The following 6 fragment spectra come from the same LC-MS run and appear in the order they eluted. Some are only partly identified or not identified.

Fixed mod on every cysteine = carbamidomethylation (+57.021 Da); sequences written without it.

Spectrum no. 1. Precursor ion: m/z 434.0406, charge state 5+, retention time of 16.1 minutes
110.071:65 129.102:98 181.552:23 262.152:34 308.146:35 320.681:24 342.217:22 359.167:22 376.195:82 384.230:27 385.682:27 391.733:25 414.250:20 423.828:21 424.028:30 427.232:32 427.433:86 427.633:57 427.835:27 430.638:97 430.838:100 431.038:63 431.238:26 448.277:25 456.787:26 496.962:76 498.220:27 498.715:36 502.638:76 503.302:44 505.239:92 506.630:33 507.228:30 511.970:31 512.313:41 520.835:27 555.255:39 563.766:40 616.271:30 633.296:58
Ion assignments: nothing assigned
Leading candidate: not identified

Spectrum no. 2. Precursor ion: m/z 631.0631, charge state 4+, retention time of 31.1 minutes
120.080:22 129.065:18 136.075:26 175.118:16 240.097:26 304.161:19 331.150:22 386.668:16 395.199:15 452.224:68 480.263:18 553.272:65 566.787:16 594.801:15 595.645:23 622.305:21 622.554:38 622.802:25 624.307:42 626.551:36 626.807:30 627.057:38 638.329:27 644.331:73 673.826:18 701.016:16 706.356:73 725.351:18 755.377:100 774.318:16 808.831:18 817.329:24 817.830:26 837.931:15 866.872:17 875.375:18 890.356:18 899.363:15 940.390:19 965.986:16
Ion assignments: nothing assigned
Leading candidate: unknown

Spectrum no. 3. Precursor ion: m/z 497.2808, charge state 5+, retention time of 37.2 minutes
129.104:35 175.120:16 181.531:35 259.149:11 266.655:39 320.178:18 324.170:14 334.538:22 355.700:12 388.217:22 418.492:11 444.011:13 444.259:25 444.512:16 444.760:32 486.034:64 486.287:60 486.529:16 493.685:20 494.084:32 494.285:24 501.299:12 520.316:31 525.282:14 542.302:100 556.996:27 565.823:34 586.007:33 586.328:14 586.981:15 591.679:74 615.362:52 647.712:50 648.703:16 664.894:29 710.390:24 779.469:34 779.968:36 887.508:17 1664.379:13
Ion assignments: nothing assigned
Leading candidate: no reliable match

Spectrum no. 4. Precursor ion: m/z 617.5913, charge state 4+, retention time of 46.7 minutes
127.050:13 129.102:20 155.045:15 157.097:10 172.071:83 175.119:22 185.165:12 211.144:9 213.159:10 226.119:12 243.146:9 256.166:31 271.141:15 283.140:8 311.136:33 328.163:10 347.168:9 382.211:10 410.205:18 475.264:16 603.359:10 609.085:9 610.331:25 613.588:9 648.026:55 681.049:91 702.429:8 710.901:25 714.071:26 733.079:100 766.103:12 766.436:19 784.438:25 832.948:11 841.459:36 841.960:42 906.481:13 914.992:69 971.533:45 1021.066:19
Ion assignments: nothing assigned
Leading candidate: not identified

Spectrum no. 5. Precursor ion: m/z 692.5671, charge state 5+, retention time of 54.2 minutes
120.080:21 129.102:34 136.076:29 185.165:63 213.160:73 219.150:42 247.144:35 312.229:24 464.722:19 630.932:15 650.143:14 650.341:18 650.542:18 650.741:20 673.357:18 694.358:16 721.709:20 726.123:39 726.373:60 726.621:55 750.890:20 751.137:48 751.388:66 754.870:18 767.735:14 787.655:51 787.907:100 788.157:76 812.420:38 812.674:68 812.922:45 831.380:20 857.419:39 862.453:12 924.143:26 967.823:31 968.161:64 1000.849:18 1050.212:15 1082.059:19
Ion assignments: nothing assigned
Leading candidate: none found

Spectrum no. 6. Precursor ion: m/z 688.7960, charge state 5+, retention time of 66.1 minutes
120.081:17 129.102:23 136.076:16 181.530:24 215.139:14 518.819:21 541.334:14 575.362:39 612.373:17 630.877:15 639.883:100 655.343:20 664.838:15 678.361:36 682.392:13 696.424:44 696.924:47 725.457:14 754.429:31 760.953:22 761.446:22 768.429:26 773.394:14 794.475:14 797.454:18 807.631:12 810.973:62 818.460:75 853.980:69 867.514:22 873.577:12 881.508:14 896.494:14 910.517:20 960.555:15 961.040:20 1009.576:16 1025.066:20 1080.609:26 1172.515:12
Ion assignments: nothing assigned
Leading candidate: unknown

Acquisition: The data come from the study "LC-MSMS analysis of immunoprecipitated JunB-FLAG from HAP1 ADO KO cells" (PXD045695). The sample was prepared from Homo sapiens. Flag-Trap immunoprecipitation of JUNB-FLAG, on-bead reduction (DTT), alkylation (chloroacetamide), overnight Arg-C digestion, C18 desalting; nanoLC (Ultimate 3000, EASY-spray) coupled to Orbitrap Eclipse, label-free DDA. Experimental condition: strain: HAP1; material: cells; genotype: ADO knockout, transfected with JUNB-FLAG plasmid; health: chronic myelogenous leukemia derived cell line; treatment: non-targeting control siRNA; dose: 25 nM siRNA; medium: IMDM; extract: JUNB-FLAG immunoprecipitation (Flag-Trap), Arg-C digest. Fragmentation: HCD; instrument: Orbitrap Eclipse.